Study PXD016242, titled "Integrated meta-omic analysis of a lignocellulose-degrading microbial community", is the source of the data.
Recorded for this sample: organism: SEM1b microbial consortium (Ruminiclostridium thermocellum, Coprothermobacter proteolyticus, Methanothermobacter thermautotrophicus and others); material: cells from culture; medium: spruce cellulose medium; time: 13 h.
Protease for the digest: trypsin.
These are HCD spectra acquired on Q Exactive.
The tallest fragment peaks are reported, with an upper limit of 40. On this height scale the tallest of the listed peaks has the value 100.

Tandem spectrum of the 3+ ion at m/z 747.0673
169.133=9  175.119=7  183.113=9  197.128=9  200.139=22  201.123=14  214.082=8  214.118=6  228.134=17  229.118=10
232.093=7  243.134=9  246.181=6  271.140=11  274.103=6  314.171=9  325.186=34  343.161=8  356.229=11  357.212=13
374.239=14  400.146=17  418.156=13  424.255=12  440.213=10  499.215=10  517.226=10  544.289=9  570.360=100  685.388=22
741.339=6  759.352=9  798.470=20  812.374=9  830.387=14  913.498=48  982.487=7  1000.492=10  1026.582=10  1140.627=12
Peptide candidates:
1. SGSADVLEALGVNIDLDPVQVK: near certain
Mass error: +2.6 ppm | Share of listed intensity explained: 96% | Bond coverage: 14 of 21 | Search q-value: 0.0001 | From protein: Anthranilate phosphoribosyltransferase (trpD, A3DDS8) | Residues whose order the peaks leave open: S1-S3, A4-D5, L7-E8, L10-G11, P18-V19, V21-K22
Explained peaks: 246.181 y2 | 374.239 y3 | 570.360 y5 | 685.388 y6 | 798.470 y7 | 913.498 y8 | 1026.582 y9 | 1140.627 y10 | 232.093 b3 | 418.156 b5 | 517.226 b6 | 759.352 b8 | 830.387 b9 | 1000.492 b11 | 356.229 y3-H2O | 357.212 y3-NH3 | 214.082 b3-H2O | 400.146 b5-H2O | 499.215 b6-H2O | 741.339 b8-H2O | 812.374 b9-H2O | 982.487 b11-H2O | 169.133 int. PV-CO | 197.128 int. PV | 200.139 int. NI-CO | 201.123 int. ID-CO | 214.118 int. VN | 228.134 int. NI | 229.118 int. ID | 243.134 int. LE | 271.140 int. GVN | 274.103 int. SAD | 314.171 int. LEA | 325.186 int. PVQ | 343.161 int. NID | 424.255 int. PVQV | 440.213 int. DPVQ